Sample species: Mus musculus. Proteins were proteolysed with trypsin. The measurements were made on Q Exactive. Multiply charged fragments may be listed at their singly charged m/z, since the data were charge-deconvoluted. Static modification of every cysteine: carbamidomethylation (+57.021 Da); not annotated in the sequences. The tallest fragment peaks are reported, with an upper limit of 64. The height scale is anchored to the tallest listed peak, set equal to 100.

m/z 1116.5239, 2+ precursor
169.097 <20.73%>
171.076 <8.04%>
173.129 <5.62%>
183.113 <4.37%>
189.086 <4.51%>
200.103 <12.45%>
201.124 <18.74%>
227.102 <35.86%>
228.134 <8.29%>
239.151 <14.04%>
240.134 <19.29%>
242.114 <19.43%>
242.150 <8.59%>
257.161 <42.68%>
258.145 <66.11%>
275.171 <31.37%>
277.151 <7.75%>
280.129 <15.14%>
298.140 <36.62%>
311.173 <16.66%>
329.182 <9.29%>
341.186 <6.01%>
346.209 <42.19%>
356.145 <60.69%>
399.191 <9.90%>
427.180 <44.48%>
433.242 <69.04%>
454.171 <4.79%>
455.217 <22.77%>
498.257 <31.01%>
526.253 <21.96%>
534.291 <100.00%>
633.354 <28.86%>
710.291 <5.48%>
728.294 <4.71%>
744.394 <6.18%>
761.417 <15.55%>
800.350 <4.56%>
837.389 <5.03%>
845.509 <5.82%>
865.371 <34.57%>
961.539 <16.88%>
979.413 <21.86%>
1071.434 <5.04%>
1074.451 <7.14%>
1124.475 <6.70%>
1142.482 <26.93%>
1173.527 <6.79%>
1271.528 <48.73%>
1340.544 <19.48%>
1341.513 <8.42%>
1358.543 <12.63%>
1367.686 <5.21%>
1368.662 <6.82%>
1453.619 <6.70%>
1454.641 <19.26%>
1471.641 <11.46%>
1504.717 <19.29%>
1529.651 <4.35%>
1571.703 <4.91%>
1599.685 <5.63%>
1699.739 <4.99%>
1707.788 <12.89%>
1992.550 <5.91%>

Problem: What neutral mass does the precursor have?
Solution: 2231.033 Da; that is (m/z − 1.00728) times 2.

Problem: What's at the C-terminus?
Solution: Lysine (K)

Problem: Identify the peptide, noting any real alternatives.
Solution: APEEVSDHNYESIQVTSAQK 99%

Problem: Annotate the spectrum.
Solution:
- y(2), 275.171
- y(3), 346.209
- y(4), 433.242
- y(5), 534.291
- y(6), 633.354
- y(7), 761.417
- y(9), 961.539
- y(12), 1367.686
- b(2), 169.097
- b(3), 298.140
- b(4), 427.180
- b(5), 526.253
- b(8), 865.371
- b(9), 979.413
- b(10), 1142.482
- b(11), 1271.528
- b(12), 1358.543
- b(13), 1471.641
- b(14), 1599.685
- b(14)(2+), 800.350
- y(2)-H2O, 257.161
- y(2)-NH3, 258.145
- y(3)-NH3, 329.182
- y(7)-NH3, 744.394
- b(3)-H2O, 280.129
- b(7)-H2O, 710.291
- b(10)-H2O, 1124.475
- b(12)-H2O, 1340.544
- b(12)-NH3, 1341.513
- b(13)-H2O, 1453.619
- a(4), 399.191
- a(5), 498.257
- a(14), 1571.703
- internal-TS-H2O, 171.076
- internal-SI-CO, 173.129
- internal-SI-H2O, 183.113
- internal-TS, 189.086
- internal-AQ, 200.103
- internal-SI, 201.124
- internal-PE, 227.102
- internal-QV, 228.134
- internal-IQ, 242.150
- internal-PEE, 356.145
- internal-SDHN, 454.171
- internal-PEEV, 455.217

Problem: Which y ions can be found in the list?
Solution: y2, y3, y4, y5, y6, y7, y9 and y12.

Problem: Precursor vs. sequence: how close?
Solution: The calculated value is m/z 1116.5244, and the resulting error is -0.4 ppm.

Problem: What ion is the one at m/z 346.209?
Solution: The identity of the m/z 346.209 peak is y(3): the last 3 residues (AQK), charge 1+.

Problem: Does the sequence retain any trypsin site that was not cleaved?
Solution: No site was missed.